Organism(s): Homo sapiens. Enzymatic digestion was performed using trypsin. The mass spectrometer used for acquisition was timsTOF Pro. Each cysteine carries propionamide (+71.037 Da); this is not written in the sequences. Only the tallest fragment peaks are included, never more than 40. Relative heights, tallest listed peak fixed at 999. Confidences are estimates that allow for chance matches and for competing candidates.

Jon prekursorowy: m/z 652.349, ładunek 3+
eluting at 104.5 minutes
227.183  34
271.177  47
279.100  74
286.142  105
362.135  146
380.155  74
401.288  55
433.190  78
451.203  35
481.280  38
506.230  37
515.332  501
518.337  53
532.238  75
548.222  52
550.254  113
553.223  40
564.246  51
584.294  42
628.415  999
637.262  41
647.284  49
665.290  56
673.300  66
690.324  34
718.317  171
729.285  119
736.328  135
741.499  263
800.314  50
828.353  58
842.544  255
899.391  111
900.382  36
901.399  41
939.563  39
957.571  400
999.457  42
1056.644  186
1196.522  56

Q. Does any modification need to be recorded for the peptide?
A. Modifications to report: none.

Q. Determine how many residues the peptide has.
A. It has 16 residues.

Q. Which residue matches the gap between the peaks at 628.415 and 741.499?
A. Delta = 113.084; match: leucine or isoleucine (L/I) (residue mass 113.084).

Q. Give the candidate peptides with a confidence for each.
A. AVDYTWYVDTILNLIR (confidence 99%)

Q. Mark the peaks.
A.
- 271.177: y2-17
- 279.100: DY internal
- 286.142: b3
- 401.288: y3
- 515.332: y4
- 532.238: b5-18
- 550.254: b5
- 564.246: WYVD internal
- 628.415: y5
- 718.317: b6-18
- 736.328: b6
- 741.499: y6
- 842.544: y7
- 899.391: b7
- 939.563: y8-18
- 957.571: y8
- 1056.644: y9
- 1196.522: b10-18

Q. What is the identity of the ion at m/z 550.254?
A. m/z 550.254 corresponds to b5, i.e. the first 5 residues (AVDYT), charge 1+.